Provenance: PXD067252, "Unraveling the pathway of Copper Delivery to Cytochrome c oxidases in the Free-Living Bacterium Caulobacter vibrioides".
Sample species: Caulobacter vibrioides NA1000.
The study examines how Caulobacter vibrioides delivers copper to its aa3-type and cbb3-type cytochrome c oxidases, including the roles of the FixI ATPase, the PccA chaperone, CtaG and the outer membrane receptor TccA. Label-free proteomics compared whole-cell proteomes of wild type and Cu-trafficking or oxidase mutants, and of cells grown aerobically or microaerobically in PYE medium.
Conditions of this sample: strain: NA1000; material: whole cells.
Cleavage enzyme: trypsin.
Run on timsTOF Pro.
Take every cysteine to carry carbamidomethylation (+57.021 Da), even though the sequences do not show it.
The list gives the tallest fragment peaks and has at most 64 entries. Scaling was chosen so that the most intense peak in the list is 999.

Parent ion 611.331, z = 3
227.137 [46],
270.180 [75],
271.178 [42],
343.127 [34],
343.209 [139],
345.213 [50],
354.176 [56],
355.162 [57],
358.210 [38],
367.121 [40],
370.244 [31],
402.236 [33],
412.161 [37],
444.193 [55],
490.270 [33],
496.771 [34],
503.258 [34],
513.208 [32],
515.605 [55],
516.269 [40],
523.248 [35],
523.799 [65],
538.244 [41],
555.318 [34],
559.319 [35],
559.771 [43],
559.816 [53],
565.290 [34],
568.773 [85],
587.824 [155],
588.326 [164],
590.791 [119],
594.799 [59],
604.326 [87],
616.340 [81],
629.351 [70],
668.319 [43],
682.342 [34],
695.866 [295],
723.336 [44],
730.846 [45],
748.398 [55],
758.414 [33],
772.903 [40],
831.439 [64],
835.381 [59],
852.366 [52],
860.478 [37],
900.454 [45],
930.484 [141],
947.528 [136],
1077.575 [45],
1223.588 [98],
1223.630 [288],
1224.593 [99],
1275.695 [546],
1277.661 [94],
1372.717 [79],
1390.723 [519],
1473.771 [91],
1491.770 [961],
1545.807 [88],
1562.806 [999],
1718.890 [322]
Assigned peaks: y15 at 1562.806, y14 at 1491.770, y12 at 1275.695, y13 at 1390.723, y17 at 1718.890, y13^2 at 695.866, y11^2 iso1 at 588.326, y11^2 at 587.824, y3 at 343.209, y8 at 947.528, y14-H2O at 1473.771, y13-H2O at 1372.717, b3 at 270.180, y12-H2O^2 at 629.351, y9^2 at 523.799, y16^2 at 831.439, y15-H2O^2 at 772.903, y10^2 at 559.319
Hits:
1) LGVATDTGAVGFMIRPAR - 0.99
PTMs: none
Calculated mass: 1830.9774 Da
Matched intensity: 64%
Source protein: ATP phosphoribosyltransferase regulatory subunit (CCNA_03627, A0A0H3CDV1)
Location: 362-379
Taxon: Caulobacter vibrioides
Precursor neutral mass: 1830.971 Da
Residues the ladder does not order: G11-R15, P16-R18